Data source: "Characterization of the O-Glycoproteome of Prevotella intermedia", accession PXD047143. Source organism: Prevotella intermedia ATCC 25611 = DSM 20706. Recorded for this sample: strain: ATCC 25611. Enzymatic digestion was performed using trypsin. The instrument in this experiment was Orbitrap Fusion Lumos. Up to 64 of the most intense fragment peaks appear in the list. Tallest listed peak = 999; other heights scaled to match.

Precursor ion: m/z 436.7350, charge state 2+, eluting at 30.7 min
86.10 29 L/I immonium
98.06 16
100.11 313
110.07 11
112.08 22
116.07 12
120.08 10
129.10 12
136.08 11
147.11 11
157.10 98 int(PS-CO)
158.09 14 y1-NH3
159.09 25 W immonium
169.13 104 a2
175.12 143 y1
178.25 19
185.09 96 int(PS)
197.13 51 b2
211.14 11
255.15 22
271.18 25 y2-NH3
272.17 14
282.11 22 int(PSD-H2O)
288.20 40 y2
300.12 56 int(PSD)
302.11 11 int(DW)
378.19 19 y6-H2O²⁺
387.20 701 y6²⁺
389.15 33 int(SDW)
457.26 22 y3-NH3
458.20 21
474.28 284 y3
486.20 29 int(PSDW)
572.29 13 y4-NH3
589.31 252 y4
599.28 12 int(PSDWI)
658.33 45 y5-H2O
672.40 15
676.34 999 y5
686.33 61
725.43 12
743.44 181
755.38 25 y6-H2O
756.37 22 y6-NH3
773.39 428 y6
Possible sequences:
1) VPSDWIR, 99%
Elemental formula: C40H61N11O11 | Intensity explained: 82% | Bond coverage: 6 of 6 | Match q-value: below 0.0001 | From protein: DNA mismatch repair protein MutS (mutS, A0AAD1BGT8) | Measured neutral mass: 871.455 Da | Order not fixed by the main ion series: none